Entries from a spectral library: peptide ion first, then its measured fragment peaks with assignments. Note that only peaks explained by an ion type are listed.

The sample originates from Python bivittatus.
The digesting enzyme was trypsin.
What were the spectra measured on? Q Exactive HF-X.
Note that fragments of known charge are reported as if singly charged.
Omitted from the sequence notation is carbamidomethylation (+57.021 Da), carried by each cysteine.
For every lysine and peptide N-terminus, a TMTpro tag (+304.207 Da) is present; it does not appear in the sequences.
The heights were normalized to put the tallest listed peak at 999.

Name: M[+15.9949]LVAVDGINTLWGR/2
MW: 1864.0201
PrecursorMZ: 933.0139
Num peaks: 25
159.092 56 imm(W)
175.119 133 y1
232.140 41 y2
305.214 206 whole tag
401.193 50 y3-NH3
418.220 46 y3
452.250 122 b1
501.336 121 b2-CH4SO
565.334 79 b2
600.404 144 b3-CH4SO
664.402 72 b3
671.442 102 b4-CH4SO
735.442 69 b4
770.509 46 b5-CH4SO
885.537 184 b6-CH4SO
916.500 999 y8
949.539 76 b6
1006.558 43 b7
1031.528 119 y9
1130.596 122 y10
1201.633 314 y11
1270.733 49 b10-CH4SO
1300.702 191 y12
1413.786 201 y13
1865.027 754 precursor
Certainty: confident, 99%

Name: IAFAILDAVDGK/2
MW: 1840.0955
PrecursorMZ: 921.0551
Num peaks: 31
120.081 55 imm(F)
305.214 161 whole tag
390.303 149 a1
418.298 535 b1
451.320 179 y1
461.341 18 a2
489.336 288 b2
508.342 458 y2
608.410 48 a3
623.369 191 y3
636.404 220 b3
679.445 15 a4
707.441 334 b4
722.436 82 y4
792.530 39 a5
793.474 229 y5
820.525 336 b5
905.618 15 a6
908.501 199 y6
912.050 28 precursor-H2O 2+
933.609 121 b6
1021.585 230 y7
1048.635 278 b7
1119.673 150 b8
1134.666 109 y8
1205.706 120 y9
1218.739 46 b9
1333.765 164 b10
1352.772 101 y10
1423.809 172 y11
1841.101 999 precursor
Certainty: confident, 99%

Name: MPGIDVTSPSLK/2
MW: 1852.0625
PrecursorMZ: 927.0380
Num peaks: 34
155.081 23 internal PG
268.165 23 internal PGI
305.214 206 whole tag
383.192 109 internal PGID
408.260 287 a1
436.255 999 b1
451.320 286 y1
482.261 43 internal PGIDV
564.404 83 y2
583.309 18 internal PGIDVT
590.329 69 b3
651.436 33 y3
675.418 43 a4
703.413 73 b4
730.478 19 y4-H2O
748.489 548 y4
818.440 176 b5
835.521 205 y5
917.509 70 b6
918.032 22 precursor-H2O 2+
936.568 165 y6
1000.546 14 b7-H2O
1018.555 67 b7
1035.636 114 y7
1087.576 38 b8-H2O
1105.588 73 b8
1150.663 79 y8
1289.672 21 b10
1320.769 14 y10
1384.743 12 b11-H2O
1399.811 32 y11-H2O
1402.755 22 b11
1417.821 412 y11
1853.069 492 precursor
Certainty: confident, 99%

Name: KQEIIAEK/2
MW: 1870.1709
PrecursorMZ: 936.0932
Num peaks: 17
305.214 36 whole tag
451.320 83 y1
580.362 40 y2
651.399 70 y3
737.516 67 b1
764.483 44 y4
865.574 26 b2
877.569 24 y5
994.617 63 b3
1006.609 18 y6
1079.707 16 a4
1107.701 88 b4
1134.669 31 y7
1220.785 92 b5
1291.822 53 b6
1420.864 62 b7
1871.175 999 precursor
Certainty: confident, 99%